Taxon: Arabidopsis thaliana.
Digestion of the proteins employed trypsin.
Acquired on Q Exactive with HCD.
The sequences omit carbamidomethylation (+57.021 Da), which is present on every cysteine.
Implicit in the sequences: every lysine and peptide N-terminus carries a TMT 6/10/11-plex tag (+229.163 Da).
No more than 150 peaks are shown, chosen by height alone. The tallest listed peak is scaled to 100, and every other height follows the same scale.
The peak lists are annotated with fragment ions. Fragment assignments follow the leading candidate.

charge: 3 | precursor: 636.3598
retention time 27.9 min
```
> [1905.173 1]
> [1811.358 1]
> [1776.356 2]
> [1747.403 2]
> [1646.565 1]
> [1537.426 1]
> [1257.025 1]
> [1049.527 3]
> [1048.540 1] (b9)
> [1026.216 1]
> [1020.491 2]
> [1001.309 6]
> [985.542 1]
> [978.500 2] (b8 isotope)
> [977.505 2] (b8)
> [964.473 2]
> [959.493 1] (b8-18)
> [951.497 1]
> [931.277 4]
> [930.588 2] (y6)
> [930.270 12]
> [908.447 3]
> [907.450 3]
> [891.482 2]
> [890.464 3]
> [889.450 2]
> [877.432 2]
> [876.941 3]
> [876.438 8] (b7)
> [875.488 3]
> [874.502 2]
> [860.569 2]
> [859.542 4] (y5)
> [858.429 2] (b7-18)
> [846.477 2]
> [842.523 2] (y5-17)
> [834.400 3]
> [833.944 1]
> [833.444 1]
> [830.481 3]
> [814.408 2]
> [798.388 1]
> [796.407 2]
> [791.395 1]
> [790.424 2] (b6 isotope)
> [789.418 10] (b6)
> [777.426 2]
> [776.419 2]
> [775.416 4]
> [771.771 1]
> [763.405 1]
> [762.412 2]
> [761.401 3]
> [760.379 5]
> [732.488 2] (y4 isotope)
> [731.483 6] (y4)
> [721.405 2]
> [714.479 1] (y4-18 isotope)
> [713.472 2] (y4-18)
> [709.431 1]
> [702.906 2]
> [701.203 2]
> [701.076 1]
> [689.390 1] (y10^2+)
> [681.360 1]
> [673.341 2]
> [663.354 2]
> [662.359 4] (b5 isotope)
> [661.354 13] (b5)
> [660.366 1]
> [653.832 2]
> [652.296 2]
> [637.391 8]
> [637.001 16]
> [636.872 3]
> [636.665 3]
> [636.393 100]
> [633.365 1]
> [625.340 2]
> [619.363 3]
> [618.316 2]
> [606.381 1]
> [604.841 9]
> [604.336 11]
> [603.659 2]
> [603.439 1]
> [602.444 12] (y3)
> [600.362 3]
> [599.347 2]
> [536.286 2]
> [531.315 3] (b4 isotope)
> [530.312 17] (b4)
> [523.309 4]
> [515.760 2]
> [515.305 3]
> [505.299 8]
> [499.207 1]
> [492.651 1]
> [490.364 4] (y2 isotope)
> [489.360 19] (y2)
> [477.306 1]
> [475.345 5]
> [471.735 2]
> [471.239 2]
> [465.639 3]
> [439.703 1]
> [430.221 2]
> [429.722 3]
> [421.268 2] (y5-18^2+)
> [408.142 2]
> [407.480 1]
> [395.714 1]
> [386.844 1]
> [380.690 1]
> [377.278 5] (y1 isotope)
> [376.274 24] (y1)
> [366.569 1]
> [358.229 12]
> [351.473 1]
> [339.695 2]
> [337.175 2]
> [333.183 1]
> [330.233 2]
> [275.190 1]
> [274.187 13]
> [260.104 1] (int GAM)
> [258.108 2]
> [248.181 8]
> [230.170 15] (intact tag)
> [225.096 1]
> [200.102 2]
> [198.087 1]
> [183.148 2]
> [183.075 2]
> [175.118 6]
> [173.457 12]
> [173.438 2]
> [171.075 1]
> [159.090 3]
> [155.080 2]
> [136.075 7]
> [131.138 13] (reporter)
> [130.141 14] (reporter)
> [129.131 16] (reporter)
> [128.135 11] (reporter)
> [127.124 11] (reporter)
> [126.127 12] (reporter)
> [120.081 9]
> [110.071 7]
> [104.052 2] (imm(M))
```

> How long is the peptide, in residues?
Its length is 14 residues.

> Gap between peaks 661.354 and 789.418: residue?
They sit 128.064 apart, and that matches glutamine (Q) (residue mass 128.059).

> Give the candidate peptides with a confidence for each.
ATGAMQSTAQELLK
ID confidence: very high

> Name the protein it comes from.
TPR5 (At1g56440, A0A178WG02), residues 206 to 219; number of other genes with the same peptide: 4.

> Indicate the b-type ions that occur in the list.
b4, b5, b6, b7, b8 and b9.

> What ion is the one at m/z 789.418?
The peak at m/z 789.418 belongs to b6, i.e. the first 6 residues (ATGAMQ), charge 1+.